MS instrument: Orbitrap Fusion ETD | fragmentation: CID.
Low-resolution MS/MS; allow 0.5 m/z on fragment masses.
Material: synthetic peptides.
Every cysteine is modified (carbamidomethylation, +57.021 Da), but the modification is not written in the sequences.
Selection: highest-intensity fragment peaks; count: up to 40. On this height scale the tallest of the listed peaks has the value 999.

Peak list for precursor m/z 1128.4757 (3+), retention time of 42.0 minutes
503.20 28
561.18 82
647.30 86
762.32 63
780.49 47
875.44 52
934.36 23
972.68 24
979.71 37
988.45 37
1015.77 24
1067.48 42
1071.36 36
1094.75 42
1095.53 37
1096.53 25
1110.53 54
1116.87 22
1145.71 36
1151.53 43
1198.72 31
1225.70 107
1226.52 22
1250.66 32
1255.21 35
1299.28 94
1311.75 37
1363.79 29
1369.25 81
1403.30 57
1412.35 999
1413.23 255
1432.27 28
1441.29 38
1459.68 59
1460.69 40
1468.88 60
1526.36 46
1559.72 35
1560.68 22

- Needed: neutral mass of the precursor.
  3382.405 Da. Working: subtract the proton mass 1.00728 from the m/z, then multiply by 3.

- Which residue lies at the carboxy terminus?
  Arginine, symbol R.

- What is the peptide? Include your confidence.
  GDCDLPEFCTGTSSHCPPDVYLLDGSPCAR
Match probability: 99%

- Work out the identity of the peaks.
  {"503.20": "y4", "561.18": "b5", "647.30": "y6", "762.32": "y7", "780.49": "y14²⁺", "875.44": "y8", "934.36": "b8", "972.68": "y17²⁺", "988.45": "y9", "1067.48": "b19²⁺", "1116.87": "b20²⁺", "1145.71": "y21²⁺", "1151.53": "y10", "1198.72": "b21²⁺", "1225.70": "y22²⁺", "1250.66": "y11", "1255.21": "b22²⁺", "1299.28": "y23²⁺", "1311.75": "b23²⁺", "1363.79": "y24²⁺", "1369.25": "b24²⁺", "1412.35": "y25²⁺", "1432.27": "b26-H2O²⁺", "1441.29": "b26²⁺", "1459.68": "y26-H2O²⁺", "1468.88": "y26²⁺", "1526.36": "y27²⁺", "1559.72": "y14"}

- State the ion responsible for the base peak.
  The peak at m/z 1412.35 belongs to y25²⁺, i.e. the last 25 residues (PEFCTGTSSHCPPDVYLLDGSPCAR), charge 2+.

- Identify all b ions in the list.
  b5, b8, b19, b20, b21, b22, b23, b24 and b26.

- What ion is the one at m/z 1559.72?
  m/z 1559.72 is assigned as y14, that is, the last 14 residues (PPDVYLLDGSPCAR), charge 1+.

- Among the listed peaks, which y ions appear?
  y4, y6, y7, y8, y9, y10, y11, y14, y17, y21, y22, y23, y24, y25, y26 and y27.